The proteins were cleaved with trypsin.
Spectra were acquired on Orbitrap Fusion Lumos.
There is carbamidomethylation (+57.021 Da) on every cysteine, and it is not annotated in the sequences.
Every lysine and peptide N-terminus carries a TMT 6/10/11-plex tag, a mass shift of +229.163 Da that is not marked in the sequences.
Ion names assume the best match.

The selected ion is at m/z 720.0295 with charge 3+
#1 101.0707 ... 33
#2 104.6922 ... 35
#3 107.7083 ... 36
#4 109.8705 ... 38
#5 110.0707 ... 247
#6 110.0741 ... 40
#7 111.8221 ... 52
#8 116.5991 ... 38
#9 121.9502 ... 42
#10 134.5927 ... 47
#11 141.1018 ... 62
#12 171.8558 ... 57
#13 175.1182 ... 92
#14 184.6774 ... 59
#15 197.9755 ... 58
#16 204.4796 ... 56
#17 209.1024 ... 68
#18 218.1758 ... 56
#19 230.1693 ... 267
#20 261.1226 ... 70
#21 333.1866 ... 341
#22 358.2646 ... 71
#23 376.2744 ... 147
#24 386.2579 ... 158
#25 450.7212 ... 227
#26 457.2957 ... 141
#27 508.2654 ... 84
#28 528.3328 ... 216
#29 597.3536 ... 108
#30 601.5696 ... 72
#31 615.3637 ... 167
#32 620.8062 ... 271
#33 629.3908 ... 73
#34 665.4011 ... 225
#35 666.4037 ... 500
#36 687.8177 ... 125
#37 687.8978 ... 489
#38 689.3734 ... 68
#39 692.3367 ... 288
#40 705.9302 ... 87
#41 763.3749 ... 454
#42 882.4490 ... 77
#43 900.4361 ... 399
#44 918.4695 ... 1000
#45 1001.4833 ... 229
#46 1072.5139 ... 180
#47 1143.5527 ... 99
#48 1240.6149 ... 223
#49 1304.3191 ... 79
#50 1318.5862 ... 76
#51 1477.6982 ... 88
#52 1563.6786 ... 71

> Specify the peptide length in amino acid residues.
Peptide length = 20 residues.

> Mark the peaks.
110.0707 H immonium, 175.1182 y1, 209.1024 int(HA), 230.1693 intact tag, 333.1866 y3, 358.2646 a2, 386.2579 b2, 450.7212 y8^2, 457.2957 b3, 528.3328 b4, 597.3536 b5-18, 615.3637 b5, 620.8062 y12^2, 692.3367 y6, 763.3749 y7, 900.4361 y8, 918.4695 b8, 1001.4833 y9, 1072.5139 y10, 1143.5527 y11, 1240.6149 y12

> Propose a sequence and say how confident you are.
GVAASTSDPAATHAMLDSAR (99%)

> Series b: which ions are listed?
b2, b3, b4, b5 and b8.

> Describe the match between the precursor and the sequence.
The deviation from the calculated m/z of 720.0302 is -0.9 ppm.

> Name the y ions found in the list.
y1, y3, y6, y7, y8, y9, y10, y11 and y12.

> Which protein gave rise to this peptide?
Talin 2 (TLN2, A0ABI7ZL41), residues 1139 to 1158.